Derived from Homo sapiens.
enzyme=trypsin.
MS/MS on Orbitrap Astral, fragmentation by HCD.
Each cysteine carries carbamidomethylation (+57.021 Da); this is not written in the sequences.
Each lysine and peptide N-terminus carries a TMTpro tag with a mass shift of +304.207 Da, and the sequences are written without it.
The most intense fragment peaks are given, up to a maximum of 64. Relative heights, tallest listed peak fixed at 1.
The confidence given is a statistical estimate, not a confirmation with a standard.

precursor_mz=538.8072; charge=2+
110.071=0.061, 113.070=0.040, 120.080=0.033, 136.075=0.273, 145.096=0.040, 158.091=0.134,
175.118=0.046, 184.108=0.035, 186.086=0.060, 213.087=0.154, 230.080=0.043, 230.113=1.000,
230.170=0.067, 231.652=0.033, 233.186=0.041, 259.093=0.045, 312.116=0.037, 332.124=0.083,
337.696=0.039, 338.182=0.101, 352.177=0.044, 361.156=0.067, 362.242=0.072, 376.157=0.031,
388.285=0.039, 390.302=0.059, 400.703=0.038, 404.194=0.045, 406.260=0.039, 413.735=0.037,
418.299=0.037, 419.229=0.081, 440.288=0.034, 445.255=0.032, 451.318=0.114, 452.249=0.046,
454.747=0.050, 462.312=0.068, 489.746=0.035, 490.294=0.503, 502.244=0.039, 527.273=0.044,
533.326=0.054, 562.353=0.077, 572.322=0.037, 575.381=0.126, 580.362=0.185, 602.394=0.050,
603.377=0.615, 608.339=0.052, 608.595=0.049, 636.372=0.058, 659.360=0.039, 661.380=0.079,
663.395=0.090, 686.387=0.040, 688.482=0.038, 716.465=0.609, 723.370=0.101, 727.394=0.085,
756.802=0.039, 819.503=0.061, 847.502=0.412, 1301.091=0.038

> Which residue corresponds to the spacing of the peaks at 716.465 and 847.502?
It works out to 131.037, which fits methionine (M) (residue mass 131.040).

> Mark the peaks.
230.113: y2, 361.156: y3, 362.242: b1, 490.294: b2, 603.377: b3, 716.465: b4, 847.502: b5, 213.087: y2-17, 575.381: a3, 819.503: a5

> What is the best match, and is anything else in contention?
GQILMPN
Confidence: probable, 85%
Lower-ranked matches: anything else - outside chance, 15%

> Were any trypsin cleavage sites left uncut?
No.

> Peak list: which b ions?
b1, b2, b3, b4 and b5.

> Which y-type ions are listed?
y2 and y3.

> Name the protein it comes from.
Large ribosomal subunit protein eL32 (RPL32, P62910), residues 51 to 57.